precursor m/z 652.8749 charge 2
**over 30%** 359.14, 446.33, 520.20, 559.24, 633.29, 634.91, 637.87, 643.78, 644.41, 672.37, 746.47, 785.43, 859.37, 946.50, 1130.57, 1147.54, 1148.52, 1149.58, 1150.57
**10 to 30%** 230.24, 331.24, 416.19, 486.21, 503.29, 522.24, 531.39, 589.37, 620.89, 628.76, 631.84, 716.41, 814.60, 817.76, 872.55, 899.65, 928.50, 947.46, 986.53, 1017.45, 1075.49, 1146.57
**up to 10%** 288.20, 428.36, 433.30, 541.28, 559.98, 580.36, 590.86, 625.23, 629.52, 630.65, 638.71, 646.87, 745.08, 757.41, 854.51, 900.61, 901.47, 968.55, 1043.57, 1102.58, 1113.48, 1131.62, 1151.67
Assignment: (+229.16)-ESILISNGSR
Match confidence: 0.99
PTMs: a TMT 6/10/11-plex tag on the N-terminus; Molecular formula: C52[13C]4H98N15[15N]O19; Calculated mass: 1303.7299 Da; Mass error: +4.1 ppm; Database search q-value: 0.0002; Protein: Transmembrane protein 120B (Tmem120b, Q3TA38); Organism: Mus musculus; Neutral mass: 1303.735 Da
Peaks accounted for:
433.30  y4
520.20  y5
633.29  y6
746.47  y7
859.37  y8
946.50  y9
359.14  b1
446.33  b2
559.24  b3
672.37  b4
785.43  b5
872.55  b6
986.53  b7
1043.57  b8
1130.57  b9
416.19  y4-NH3
928.50  y9-H2O
541.28  b3-H2O
854.51  b6-H2O
968.55  b7-H2O
1113.48  b9-NH3
331.24  a1
531.39  a3
757.41  a5
1102.58  a9
643.78  prec-H2O^2
947.46  y9 iso1
1131.62  b9 iso1

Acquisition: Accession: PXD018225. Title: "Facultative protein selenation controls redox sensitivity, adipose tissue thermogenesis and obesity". Species of origin: Mus musculus. Peptides were produced with trypsin as the protease. Instrument: LTQ Orbitrap Velos (fragmentation by CID). The fragment scans are low resolution (about ±0.5 m/z).